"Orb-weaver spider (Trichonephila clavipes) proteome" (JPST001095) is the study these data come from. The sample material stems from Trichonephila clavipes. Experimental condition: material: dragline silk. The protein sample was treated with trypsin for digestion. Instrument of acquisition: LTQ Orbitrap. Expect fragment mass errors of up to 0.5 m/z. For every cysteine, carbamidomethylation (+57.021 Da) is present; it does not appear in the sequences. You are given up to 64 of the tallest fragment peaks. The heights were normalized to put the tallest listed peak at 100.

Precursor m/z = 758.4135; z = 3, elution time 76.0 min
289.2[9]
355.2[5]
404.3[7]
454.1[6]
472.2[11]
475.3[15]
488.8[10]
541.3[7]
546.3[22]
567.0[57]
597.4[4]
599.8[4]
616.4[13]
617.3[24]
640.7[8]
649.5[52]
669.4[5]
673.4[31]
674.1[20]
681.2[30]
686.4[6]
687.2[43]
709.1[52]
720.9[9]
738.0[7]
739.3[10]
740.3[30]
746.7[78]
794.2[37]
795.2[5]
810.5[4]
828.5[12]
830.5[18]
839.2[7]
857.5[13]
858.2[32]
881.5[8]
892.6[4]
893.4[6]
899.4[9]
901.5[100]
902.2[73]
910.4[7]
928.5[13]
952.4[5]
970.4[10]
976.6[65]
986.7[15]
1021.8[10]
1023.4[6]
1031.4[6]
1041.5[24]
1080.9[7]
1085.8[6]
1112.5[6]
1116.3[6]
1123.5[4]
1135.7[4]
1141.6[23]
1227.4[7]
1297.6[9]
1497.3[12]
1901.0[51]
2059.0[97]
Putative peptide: ITSAVSQAVANVRPGSSPAVYAK
Chance of being right: 0.99
PTMs: none | Theoretical neutral mass: 2272.2175 Da | Mass error: +0.5 ppm | Share of listed intensity explained: 61% | Backbone bonds with an ion: 12 of 22 | Source protein: Aciniform spidroin 1A variant 1 (AcSp1A1, A0A8X6WHC4) | Cleavage: one end was not made by the enzyme
Peaks accounted for: 355.2 -> b4-H2O, 472.2 -> b5, 488.8 -> y10^2, 541.3 -> b6-H2O, 567.0 -> y11^2, 616.4 -> y12^2, 649.5 -> b13^2, 669.4 -> b7-H2O, 673.4 -> y13^2, 681.2 -> y21-H2O^3, 687.2 -> y21^3 or b7, 709.1 -> y14^2, 720.9 -> y22^3, 794.2 -> y16^2, 857.5 -> b9, 858.2 -> y17^2, 892.6 -> y18-H2O^2, 901.5 -> y18^2, 928.5 -> b10, 976.6 -> y10, 986.7 -> y20^2, 1080.9 -> y22^2, 1141.6 -> b12, 1297.6 -> b13, 1901.0 -> y19, 2059.0 -> y21